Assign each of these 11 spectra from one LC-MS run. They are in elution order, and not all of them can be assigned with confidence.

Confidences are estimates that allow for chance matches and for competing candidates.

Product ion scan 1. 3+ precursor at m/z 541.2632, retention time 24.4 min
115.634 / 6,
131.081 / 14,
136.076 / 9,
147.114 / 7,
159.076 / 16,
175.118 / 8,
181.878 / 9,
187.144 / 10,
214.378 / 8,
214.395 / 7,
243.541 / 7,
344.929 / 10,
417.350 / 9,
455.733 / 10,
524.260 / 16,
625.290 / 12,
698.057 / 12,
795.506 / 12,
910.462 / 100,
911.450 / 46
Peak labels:
  910.462 y7
  159.076 b2
  524.260 y8++
  131.081 a2
  625.290 y10++
  455.733 y7++
  175.118 y1
Assignment: TGTISDHPDC[+57.0215]HLIR (prob. 0.90)
Molecular formula: C67H108N22O23S | Explained intensity: 54% | Cleavages seen: 5 of 13

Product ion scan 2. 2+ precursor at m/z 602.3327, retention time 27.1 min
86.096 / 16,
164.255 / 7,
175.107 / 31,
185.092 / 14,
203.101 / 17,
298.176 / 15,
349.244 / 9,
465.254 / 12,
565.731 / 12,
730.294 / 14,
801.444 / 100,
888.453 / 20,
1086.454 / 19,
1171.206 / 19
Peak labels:
  801.444 y8
  175.107 a2
  203.101 b2
  86.096 immonium L/I
  298.176 b3-H2O
  185.092 b2-H2O
Assignment: TTLSPGSNVVTK (prob. 0.60)

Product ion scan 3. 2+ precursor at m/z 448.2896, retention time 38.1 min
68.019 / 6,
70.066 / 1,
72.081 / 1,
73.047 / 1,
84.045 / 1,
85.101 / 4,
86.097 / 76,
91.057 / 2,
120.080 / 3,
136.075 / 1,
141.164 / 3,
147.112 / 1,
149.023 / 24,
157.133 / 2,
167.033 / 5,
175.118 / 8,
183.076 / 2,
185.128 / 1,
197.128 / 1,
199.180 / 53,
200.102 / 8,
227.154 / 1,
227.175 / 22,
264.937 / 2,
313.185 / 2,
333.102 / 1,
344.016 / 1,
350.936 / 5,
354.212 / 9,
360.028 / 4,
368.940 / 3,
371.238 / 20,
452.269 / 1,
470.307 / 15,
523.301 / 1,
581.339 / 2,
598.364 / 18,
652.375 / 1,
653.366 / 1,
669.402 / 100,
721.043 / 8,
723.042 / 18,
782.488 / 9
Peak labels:
  669.402 y6
  86.097 immonium L/I
  199.180 a2
  227.175 b2
  371.238 y3
  598.364 y5
  470.307 y4
  782.488 y7
  354.212 y3-NH3
  175.118 y1
  200.102 int. AQ
  581.339 y5-NH3
  313.185 int. LAQ
  157.133 int. LA-CO
  84.045 immonium Q-NH3
  70.066 immonium P
  652.375 y6-NH3
  197.128 int. VP
  185.128 int. LA
  72.081 immonium V
Assignment: LLAQVPVR (prob. 0.99)
Molecular formula: C41H74N12O10 | Explained intensity: 78% | Cleavages seen: 6 of 7

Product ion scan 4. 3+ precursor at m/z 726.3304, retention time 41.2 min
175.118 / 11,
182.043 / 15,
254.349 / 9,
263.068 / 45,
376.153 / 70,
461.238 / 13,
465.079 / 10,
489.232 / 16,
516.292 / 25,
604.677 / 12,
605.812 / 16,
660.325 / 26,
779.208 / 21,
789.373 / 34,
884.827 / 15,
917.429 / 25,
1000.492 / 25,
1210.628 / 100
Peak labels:
  376.153 b3
  263.068 b2
  789.373 y6
  660.325 y5
  917.429 y7
  489.232 b4
  461.238 a4
  175.118 y1
Assignment: DM[+15.9949]LIQTEGNNQQEEELNR (prob. 0.90)
Molecular formula: C86H141N27O37S | Explained intensity: 49% | Cleavages seen: 7 of 17 | Organism: Paramecium tetraurelia

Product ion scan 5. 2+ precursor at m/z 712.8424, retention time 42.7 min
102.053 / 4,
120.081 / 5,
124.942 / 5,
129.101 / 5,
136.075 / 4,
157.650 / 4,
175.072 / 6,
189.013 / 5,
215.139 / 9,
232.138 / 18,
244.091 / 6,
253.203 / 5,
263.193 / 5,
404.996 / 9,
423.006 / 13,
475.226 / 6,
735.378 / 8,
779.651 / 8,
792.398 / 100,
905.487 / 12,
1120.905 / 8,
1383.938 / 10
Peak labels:
  792.398 y7
  232.138 y2
  905.487 y8
  735.378 y6
  475.226 y4
  175.072 b2
  244.091 b3-H2O
  120.081 immonium F
Assignment: SSSSGNIGFLQDGR (prob. 0.90)
Molecular formula: C58H93N19O23 | Explained intensity: 63% | Cleavages seen: 6 of 13 | Organism: Paramecium tetraurelia

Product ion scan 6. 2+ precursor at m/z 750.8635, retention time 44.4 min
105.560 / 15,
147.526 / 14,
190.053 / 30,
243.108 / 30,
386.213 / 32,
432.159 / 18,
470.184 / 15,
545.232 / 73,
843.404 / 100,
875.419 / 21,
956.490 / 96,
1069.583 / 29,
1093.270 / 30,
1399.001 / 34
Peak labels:
  843.404 b7
  956.490 y9
  545.232 b4
  386.213 y3
  190.053 b1
  243.108 int. NQ
  1069.583 y10
  432.159 b3
Assignment: [+42.0106]-M[+15.9949]NQLLGQNSAPNR (prob. 0.90)
Molecular formula: C60H101N21O22S | Explained intensity: 76% | Cleavages seen: 5 of 12 | Organism: Paramecium tetraurelia

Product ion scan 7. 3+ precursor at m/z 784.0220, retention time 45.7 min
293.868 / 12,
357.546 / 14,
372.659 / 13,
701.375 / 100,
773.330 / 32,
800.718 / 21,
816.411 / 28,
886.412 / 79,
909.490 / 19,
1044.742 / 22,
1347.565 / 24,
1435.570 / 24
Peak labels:
  701.375 y6
  886.412 b8
  773.330 b7
  816.411 y7
  1435.570 b13
Assignment: KAEDDVDLFGDDDVDPEAEKK (prob. 0.90)
Molecular formula: C99H152N24O42 | Explained intensity: 68% | Cleavages seen: 5 of 20 | Organism: Paramecium tetraurelia

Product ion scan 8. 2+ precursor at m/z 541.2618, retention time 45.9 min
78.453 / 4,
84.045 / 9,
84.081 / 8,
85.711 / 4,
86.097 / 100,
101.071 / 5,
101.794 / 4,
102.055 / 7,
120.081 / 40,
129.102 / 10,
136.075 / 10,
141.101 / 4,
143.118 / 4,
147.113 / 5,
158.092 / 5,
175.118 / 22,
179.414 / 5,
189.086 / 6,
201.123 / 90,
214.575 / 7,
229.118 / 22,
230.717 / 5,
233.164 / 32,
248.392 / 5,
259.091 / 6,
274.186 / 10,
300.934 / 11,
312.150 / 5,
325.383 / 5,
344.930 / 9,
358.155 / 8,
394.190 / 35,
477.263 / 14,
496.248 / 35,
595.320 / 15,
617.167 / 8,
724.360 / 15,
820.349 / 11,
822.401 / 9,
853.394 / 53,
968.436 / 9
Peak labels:
  86.097 immonium L/I
  201.123 a2
  853.394 y7
  120.081 immonium F
  496.248 y4
  229.118 b2
  175.118 y1
  724.360 y6
  595.320 y5
  84.045 immonium E-H2O
  358.155 b3
  102.055 immonium E
  259.091 int. EE
  158.092 y1-NH3
Assignment: DIEEVSFSR (prob. 0.99)
Molecular formula: C46H72N12O18 | Explained intensity: 64% | Cleavages seen: 5 of 8

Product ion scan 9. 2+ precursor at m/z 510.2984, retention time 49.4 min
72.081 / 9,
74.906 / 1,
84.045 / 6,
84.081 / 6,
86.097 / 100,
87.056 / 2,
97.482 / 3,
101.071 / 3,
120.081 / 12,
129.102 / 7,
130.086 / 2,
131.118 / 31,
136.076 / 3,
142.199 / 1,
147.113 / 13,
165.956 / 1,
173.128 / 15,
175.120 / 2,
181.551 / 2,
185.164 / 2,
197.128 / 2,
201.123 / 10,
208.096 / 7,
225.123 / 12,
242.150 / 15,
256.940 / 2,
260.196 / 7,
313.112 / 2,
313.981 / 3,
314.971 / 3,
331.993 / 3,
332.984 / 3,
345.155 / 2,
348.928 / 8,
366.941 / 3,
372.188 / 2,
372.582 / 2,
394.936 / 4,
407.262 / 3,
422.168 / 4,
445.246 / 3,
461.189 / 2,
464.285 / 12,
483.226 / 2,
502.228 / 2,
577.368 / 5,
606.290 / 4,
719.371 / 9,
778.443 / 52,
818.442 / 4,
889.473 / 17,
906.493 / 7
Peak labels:
  86.097 immonium L/I
  778.443 y7
  889.473 y8-NH3
  242.150 b2
  147.113 y1
  464.285 y4
  120.081 immonium F
  225.123 b2-NH3
  906.493 y8
  129.102 y1-H2O
  260.196 y2
  84.081 immonium K-NH3
  84.045 immonium Q-NH3
  577.368 y5
  101.071 immonium Q
  407.262 y3
  445.246 y8-NH3++
  130.086 y1-NH3
  87.056 immonium N
  372.188 int. SNLG
Assignment: LQSNLGFLK (prob. 0.99)
Molecular formula: C47H78N12O13 | Explained intensity: 65% | Cleavages seen: 7 of 8 | Organism: Paramecium tetraurelia

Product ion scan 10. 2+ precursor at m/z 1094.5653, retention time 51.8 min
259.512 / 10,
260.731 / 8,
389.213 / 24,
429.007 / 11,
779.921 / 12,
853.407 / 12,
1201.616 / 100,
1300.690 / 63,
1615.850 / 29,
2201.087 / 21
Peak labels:
  1201.616 y13
  1300.690 y14
  1615.850 y17
  389.213 y4
Assignment: QTQSGATTIVGGGDTVNLVGANK (prob. 0.60)

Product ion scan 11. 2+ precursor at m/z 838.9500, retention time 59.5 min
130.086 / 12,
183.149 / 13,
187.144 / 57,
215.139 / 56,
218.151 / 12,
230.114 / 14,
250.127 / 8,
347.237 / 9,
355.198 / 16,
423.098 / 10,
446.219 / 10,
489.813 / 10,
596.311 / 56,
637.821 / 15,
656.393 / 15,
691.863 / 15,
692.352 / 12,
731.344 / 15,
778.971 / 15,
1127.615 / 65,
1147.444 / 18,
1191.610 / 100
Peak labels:
  1191.610 y11
  1127.615 y11-CH4SO
  187.144 a2
  596.311 y11++
  215.139 b2
  637.821 y12-H2O++
  656.393 y6
  130.086 y1-NH3
  218.151 y2
Assignment: TILGTPGYM[+15.9949]APEIVAK (prob. 0.90)
Molecular formula: C76H125N17O23S | Explained intensity: 70% | Cleavages seen: 4 of 15 | Organism: Paramecium tetraurelia

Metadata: The sample was sourced from Paramecium tetraurelia. Digestion protease: trypsin. Spectra were acquired on timsTOF Pro 2.